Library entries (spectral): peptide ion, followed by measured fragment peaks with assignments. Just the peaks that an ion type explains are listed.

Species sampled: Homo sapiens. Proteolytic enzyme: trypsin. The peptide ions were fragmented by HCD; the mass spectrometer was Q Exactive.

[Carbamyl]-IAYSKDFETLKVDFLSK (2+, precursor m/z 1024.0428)
- (228.13 100.0%) <b2>
- (234.14 48.5%) <y2>
- (1441.76 48.4%) <y12>
- (494.30 44.6%) <y4>
- (157.10 43.9%) <b1>
- (216.13 41.4%) <y2-H2O>
- (946.50 41.2%) <y16²⁺ isotope>
- (609.32 35.6%) <y5>
- (1326.73 33.7%) <y11>
- (836.49 31.6%) <y7>
- (946.00 31.1%) <y16²⁺>
- (708.40 29.9%) <y6>
- (1015.53 28.7%) <precursor-NH3²⁺>
- (1050.62 27.3%) <y9>
- (1656.89 26.4%) <y14>
- (391.20 26.0%) <b3>
- (828.95 24.8%) <y14²⁺>
- (347.23 24.3%) <y3>
- (910.48 22.9%) <y15²⁺>
- (721.36 21.7%) <b6>
- (1179.66 19.5%) <y10>
- (785.43 17.3%) <y13²⁺>
- (1569.85 16.8%) <y13>
- (1423.75 14.2%) <y12-H2O>
- (478.23 12.9%) <b4>
- (1015.03 11.4%) <precursor-H2O²⁺>
- (235.11 10.9%) <internal AY>
- (322.14 9.7%) <internal AYS>
- (363.21 9.7%) <a3>
- (147.11 9.3%) <y1>
Estimated confidence: 90%

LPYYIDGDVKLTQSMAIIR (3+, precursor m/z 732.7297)
- (919.50 100.0%) <y8>
- (249.16 72.4%) <internal YI-CO>
- (1032.59 68.5%) <y9>
- (233.13 59.7%) <internal PY-CO>
- (288.20 54.8%) <y2>
- (911.99 45.5%) <y16²⁺>
- (830.46 43.0%) <y15²⁺>
- (261.12 42.0%) <internal PY>
- (773.92 39.7%) <y14²⁺>
- (424.19 39.6%) <internal PYY>
- (215.14 37.7%) <internal LT>
- (175.12 37.4%) <y1>
- (818.46 36.8%) <y7>
- (211.14 34.4%) <b2>
- (993.52 32.5%) <y17²⁺>
- (183.15 31.8%) <a2>
- (690.40 30.2%) <y6>
- (1160.68 28.9%) <y10>
- (277.16 27.7%) <internal YI>
- (630.38 23.1%) <y11²⁺>
- (716.39 21.4%) <y13²⁺>
- (299.14 20.5%) <internal YY-CO>
- (197.13 19.3%) <internal LT-H2O>
- (574.29 17.1%) <b10-NH3²⁺>
- (1546.82 16.0%) <y14>
- (472.33 14.3%) <y4>
- (374.21 9.3%) <b3>
- (603.36 8.8%) <y5>
- (387.15 8.3%) <internal DGDV>
- (937.43 7.9%) <b8>
- (537.27 7.8%) <b4>
- (327.13 7.7%) <internal YY>
Estimated confidence: 99%

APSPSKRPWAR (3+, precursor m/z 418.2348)
- (499.29 100.0%) <y8²⁺>
- (542.81 78.6%) <y9²⁺>
- (591.33 35.4%) <y10²⁺>
- (157.10 22.6%) <internal PS-CO>
- (141.10 18.6%) <a2>
- (185.09 18.4%) <internal PS>
- (333.20 12.8%) <y8³⁺>
- (394.56 12.1%) <y10³⁺>
- (450.76 11.5%) <y7²⁺>
- (529.29 10.0%) <y4>
- (175.12 9.6%) <y1>
- (534.30 9.5%) <y9-NH3²⁺>
- (490.78 9.3%) <y8-NH3²⁺>
- (169.10 9.1%) <b2>
- (533.80 4.0%) <y9-H2O²⁺>
- (407.25 2.8%) <y6²⁺>
- (883.49 2.8%) <y7-NH3>
- (362.21 2.4%) <y9³⁺>
- (490.29 2.2%) <y8-H2O²⁺>
Estimated confidence: 99%